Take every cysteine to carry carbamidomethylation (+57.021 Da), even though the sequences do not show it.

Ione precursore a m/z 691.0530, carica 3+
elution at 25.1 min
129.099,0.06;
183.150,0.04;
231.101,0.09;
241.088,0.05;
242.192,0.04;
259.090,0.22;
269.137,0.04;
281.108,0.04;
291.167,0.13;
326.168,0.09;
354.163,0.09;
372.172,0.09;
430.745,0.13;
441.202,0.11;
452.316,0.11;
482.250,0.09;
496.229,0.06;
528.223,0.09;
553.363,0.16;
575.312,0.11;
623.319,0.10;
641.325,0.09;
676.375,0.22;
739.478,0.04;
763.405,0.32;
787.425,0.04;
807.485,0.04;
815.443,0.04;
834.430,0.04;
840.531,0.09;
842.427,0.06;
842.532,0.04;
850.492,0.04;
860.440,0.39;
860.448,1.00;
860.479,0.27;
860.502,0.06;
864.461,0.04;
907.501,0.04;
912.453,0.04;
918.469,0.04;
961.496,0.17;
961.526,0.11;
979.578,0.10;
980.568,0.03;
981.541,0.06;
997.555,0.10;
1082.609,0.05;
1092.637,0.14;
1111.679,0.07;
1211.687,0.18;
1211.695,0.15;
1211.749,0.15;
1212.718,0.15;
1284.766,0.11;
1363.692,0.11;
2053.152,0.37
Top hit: EELSSLKPILTPSTGAGVGSK [0.99]
Modifications: none; Theoretical neutral mass: 2070.1208 Da; Precursor error: +7.9 ppm; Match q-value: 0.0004; Protein: Collagen alpha-3(VI) chain (Col6a3, E9PWQ3); Residues: 1208-1228; Residues whose order the peaks leave open: S4-K7, P8-I9, G15-V18, G19-K21
Fragment assignments:
129.099,0.06 "none";
183.150,0.04 "none";
231.101,0.09 "a(2)";
241.088,0.05 "none";
242.192,0.04 "none";
259.090,0.22 "b(2)";
269.137,0.04 "none";
281.108,0.04 "none";
291.167,0.13 "y(3)";
326.168,0.09 "none";
354.163,0.09 "b(3)-H2O";
372.172,0.09 "b(3)";
430.745,0.13 "none";
441.202,0.11 "b(4)-H2O";
452.316,0.11 "none";
482.250,0.09 "none";
496.229,0.06 "none";
528.223,0.09 "b(5)-H2O";
553.363,0.16 "none";
575.312,0.11 "y(7)";
623.319,0.10 "none";
641.325,0.09 "b(6)-H2O";
676.375,0.22 "y(8)";
739.478,0.04 "none";
763.405,0.32 "y(9)";
787.425,0.04 "b(7)";
807.485,0.04 "none";
815.443,0.04 "none";
834.430,0.04 "none";
840.531,0.09 "none";
842.427,0.06 "y(10)-H2O";
842.532,0.04 "none";
850.492,0.04 "y(18)^2+";
860.440,0.39 "none";
860.448,1.00 "y(10)";
860.479,0.27 "none";
860.502,0.06 "none";
864.461,0.04 "none";
907.501,0.04 "none";
912.453,0.04 "none";
918.469,0.04 "none";
961.496,0.17 "y(11)";
961.526,0.11 "none";
979.578,0.10 "none";
980.568,0.03 "none";
981.541,0.06 "none";
997.555,0.10 "b(9)";
1082.609,0.05 "none";
1092.637,0.14 "b(10)-H2O";
1111.679,0.07 "none";
1211.687,0.18 "b(11)";
1211.695,0.15 "none";
1211.749,0.15 "none";
1212.718,0.15 "none";
1284.766,0.11 "none";
1363.692,0.11 "none";
2053.152,0.37 "none"

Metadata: Organism: Mus musculus. The sample: strain: C57BL/6J; material: periodontal ligament, mesial side (compression); treatment: orthodontic tooth movement (Ni-Ti coil spring, 25 gf); time: 14 days. The digesting enzyme was trypsin. MS used: TripleTOF 5600.